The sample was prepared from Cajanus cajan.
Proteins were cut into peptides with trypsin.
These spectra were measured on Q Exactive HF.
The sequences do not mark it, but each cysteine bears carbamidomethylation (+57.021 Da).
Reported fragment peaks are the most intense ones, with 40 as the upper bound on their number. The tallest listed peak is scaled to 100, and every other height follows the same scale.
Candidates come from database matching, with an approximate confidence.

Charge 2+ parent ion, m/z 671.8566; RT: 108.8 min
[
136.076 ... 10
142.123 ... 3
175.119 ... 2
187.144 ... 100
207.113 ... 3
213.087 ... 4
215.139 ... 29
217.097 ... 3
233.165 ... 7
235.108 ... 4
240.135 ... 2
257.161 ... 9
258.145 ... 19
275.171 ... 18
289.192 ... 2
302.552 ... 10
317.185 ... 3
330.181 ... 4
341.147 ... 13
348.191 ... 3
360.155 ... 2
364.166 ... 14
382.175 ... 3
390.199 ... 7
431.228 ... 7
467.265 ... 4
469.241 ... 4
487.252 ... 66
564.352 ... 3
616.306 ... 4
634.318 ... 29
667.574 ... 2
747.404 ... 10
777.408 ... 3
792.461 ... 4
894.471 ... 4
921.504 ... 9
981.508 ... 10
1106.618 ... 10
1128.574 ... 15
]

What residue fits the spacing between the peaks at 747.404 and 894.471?
Here the gap is 147.067, a match for phenylalanine (F) with its residue mass of 147.068.

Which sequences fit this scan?
TIFSFIFPDQK (confidence 99%)

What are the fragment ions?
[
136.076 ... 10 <unassigned>
142.123 ... 3 <unassigned>
175.119 ... 2 <unassigned>
187.144 ... 100 <a2>
207.113 ... 3 <int FS-CO>
213.087 ... 4 <int PD>
215.139 ... 29 <b2>
217.097 ... 3 <int FS-H2O>
233.165 ... 7 <unassigned>
235.108 ... 4 <int FS>
240.135 ... 2 <unassigned>
257.161 ... 9 <y2-H2O>
258.145 ... 19 <y2-NH3>
275.171 ... 18 <y2>
289.192 ... 2 <unassigned>
302.552 ... 10 <unassigned>
317.185 ... 3 <unassigned>
330.181 ... 4 <int IFS-H2O>
341.147 ... 13 <int PDQ>
348.191 ... 3 <int IFS>
360.155 ... 2 <int FPD>
364.166 ... 14 <int FSF-H2O>
382.175 ... 3 <int FSF>
390.199 ... 7 <y3>
431.228 ... 7 <b4-H2O>
467.265 ... 4 <unassigned>
469.241 ... 4 <y4-H2O>
487.252 ... 66 <y4>
564.352 ... 3 <unassigned>
616.306 ... 4 <y5-H2O>
634.318 ... 29 <y5>
667.574 ... 2 <unassigned>
747.404 ... 10 <y6>
777.408 ... 3 <unassigned>
792.461 ... 4 <unassigned>
894.471 ... 4 <y7>
921.504 ... 9 <unassigned>
981.508 ... 10 <y8>
1106.618 ... 10 <unassigned>
1128.574 ... 15 <y9>
]

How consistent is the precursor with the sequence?
The computed m/z is 671.8557; the error is therefore +1.3 ppm.

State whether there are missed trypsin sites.
No missed sites.

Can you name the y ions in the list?
y2, y3, y4, y5, y6, y7, y8 and y9.

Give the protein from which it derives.
Mitochondrial outer membrane protein porin of 36 kDa (KK1_014833, A0A151SX94), residues 92 to 102.